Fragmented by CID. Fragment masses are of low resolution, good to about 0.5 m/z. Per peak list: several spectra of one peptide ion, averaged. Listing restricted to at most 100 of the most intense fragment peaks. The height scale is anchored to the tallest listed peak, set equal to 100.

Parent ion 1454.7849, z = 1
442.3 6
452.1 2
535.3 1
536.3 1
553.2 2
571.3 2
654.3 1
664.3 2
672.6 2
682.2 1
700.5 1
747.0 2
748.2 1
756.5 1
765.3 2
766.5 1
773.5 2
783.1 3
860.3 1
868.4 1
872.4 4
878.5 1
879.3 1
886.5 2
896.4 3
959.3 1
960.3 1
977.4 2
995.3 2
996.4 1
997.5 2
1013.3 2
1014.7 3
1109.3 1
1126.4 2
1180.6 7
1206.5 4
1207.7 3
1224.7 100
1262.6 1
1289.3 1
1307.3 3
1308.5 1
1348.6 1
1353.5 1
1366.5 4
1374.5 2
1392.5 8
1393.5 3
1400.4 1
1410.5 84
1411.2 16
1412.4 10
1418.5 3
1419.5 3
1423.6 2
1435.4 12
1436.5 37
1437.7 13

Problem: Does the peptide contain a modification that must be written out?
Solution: No, none to report.

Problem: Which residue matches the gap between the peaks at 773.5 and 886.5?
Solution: The match is leucine or isoleucine (L/I): gap 113.0, residue mass 113.1.

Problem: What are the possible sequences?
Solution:
- TEPLQITTELPGR [0.99]

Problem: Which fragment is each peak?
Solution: 664.3 (b6-H2O), 773.5 (y7), 886.5 (y8), 1224.7 (y11)

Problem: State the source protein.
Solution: Multidrug efflux pump subunit AcrA (acrA, P0AE06), residues 47 to 59.

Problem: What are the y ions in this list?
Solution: y7, y8 and y11.